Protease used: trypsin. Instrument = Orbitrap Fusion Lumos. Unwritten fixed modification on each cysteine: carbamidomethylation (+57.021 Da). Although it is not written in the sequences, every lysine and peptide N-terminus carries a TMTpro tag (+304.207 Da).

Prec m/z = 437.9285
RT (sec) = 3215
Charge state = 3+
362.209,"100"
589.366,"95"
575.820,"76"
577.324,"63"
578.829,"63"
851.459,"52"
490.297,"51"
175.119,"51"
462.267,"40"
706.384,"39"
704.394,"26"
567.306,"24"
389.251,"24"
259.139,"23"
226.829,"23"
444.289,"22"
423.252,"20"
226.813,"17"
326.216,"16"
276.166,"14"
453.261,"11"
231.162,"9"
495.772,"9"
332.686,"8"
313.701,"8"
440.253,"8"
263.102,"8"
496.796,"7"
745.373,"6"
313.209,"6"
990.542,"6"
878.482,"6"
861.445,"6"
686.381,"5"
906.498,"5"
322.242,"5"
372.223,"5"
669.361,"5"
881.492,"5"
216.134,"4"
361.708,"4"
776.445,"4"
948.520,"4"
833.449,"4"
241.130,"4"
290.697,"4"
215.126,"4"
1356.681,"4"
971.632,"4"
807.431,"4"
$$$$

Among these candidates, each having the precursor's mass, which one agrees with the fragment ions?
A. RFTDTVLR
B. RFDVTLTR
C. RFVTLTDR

It is B, RFDVTLTR. The b and y ion matches total 4 for A, 10 for B and 4 for C.

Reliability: very high, 99%
Assignments: [(175.119, "y1"), (231.162, "b1²⁺"), (259.139, "y2-NH3"), (263.102, "FD internal"), (276.166, "y2"), (362.209, "b3²⁺"), (372.223, "y3-NH3"), (389.251, "y3"), (453.261, "b5-H2O²⁺"), (462.267, "b5²⁺"), (490.297, "y4"), (589.366, "y5"), (686.381, "y6-H2O"), (704.394, "y6"), (706.384, "b3-NH3"), (833.449, "y7-H2O"), (851.459, "y7"), (906.498, "b5-NH3")]